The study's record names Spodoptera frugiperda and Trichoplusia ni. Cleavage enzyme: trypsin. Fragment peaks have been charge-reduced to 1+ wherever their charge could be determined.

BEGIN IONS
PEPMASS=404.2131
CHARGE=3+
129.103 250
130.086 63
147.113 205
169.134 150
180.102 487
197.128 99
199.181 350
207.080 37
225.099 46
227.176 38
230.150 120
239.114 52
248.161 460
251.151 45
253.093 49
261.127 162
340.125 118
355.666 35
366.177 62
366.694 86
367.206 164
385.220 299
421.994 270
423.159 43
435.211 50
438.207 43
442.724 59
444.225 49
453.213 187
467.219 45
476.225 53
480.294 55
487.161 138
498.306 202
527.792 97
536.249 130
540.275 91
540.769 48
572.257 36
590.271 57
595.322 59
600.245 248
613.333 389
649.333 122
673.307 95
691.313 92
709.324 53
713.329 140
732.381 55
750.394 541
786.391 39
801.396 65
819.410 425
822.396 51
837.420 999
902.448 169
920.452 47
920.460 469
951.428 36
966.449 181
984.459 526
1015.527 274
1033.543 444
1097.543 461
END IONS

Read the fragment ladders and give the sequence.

The precursor has m/z 404.2131 and charge 3+, which gives a neutral mass of 1209.617 Da.

The y series goes from the C-terminus, and its starting value is water plus a proton (19.018):
y1 147.113: +128.095 = K
y2 248.161: +101.048 = T
y3 385.220: +137.059 = H
y4 498.306: +113.086 = L/I
y5 613.333: +115.027 = D
y6 750.394: +137.061 = H
y7 837.420: +87.026 = S
y8 984.459: +147.039 = M(+15.99)
y9 1097.543: +113.084 = L/I
MH+ - last y ion: 113.08 = L/I

b series, N-terminal residue first, counted from a proton (1.007):
b2 227.176: +226.169 = a gap consistent with L/I + L/I
b? 713.329: +486.153 = residues not identified by this step

Match: ILM(ox)SHDIHTK, calculated mass 1209.618 Da. The masses do not tell L from I, so that choice is not read from the ladders.

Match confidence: almost certain
Interpreted peaks:
| m/z | ion |
|---|---|
| 129.103 | y1-H2O |
| 130.086 | y1-NH3 |
| 147.113 | y1 |
| 199.181 | a2 |
| 225.099 | int. SH |
| 227.176 | b2 |
| 230.150 | y2-H2O |
| 239.114 | int. HT |
| 248.161 | y2 |
| 251.151 | int. IH |
| 253.093 | int. HD |
| 261.127 | int. LM(ox) |
| 340.125 | int. SHD |
| 366.177 | int. HDI |
| 366.694 | y6-H2O++ |
| 367.206 | y3-H2O |
| 385.220 | y3 |
| 453.213 | int. SHDI |
| 480.294 | y4-H2O |
| 487.161 | int. M(ox)SHD |
| 498.306 | y4 |
| 540.275 | y9-H2O++ |
| 595.322 | y5-H2O |
| 613.333 | y5 |
| 649.333 | b6-CH4SO |
| 713.329 | b6 |
| 732.381 | y6-H2O |
| 750.394 | y6 |
| 819.410 | y7-H2O |
| 837.420 | y7 |
| 920.460 | y8-CH4SO |
| 966.449 | y8-H2O |
| 984.459 | y8 |
| 1033.543 | y9-CH4SO |
| 1097.543 | y9 |